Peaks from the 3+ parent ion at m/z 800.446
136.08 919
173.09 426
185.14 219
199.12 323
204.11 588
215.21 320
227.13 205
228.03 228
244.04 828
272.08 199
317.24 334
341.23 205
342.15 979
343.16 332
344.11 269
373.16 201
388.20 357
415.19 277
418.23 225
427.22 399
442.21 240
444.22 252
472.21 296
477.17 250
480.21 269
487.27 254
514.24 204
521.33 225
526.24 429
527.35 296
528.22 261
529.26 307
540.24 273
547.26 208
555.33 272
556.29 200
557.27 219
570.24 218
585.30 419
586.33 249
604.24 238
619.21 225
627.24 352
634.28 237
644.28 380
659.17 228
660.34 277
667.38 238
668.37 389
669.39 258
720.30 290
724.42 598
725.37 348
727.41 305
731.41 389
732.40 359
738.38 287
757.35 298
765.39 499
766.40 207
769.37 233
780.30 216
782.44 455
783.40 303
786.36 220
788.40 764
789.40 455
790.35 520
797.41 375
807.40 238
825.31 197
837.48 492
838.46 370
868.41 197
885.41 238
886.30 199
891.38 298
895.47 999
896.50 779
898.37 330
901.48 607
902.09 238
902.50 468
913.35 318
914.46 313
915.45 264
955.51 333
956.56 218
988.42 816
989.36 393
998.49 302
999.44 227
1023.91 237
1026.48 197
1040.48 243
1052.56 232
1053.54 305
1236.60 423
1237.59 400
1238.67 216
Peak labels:
y2 +GK 204.11
y3 +I 317.24
y4 +A 388.20
y5 +V 487.27
y6 +M[+15.9949] 634.28
y7 +P 731.41
y8 +G 788.40
y9 +I 901.48
b4 442.21
b5 +L 555.33
b6 +I 668.37
b7 +N 782.44
b8 +L 895.47
b11 +PED 1236.60
imm Y 136.08
y8 13C 789.40
b11 13C 1237.59
Rank 1: KLAELINLPEDYVIGPM[+15.9949]VAIGK (very strong, 99%)
Modifications: oxidation on M17 | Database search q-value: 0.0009 | Taxon: Trichodesmium erythraeum | Measured neutral mass: 2398.316 Da | Specificity: one end was not made by the enzyme

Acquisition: organism=Trichodesmium erythraeum IMS101. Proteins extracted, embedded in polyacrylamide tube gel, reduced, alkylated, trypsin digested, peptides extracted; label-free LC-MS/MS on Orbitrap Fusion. Proteins were digested with trypsin. Acquisition instrument: Orbitrap Fusion. Expect fragment mass errors of up to 0.5 m/z.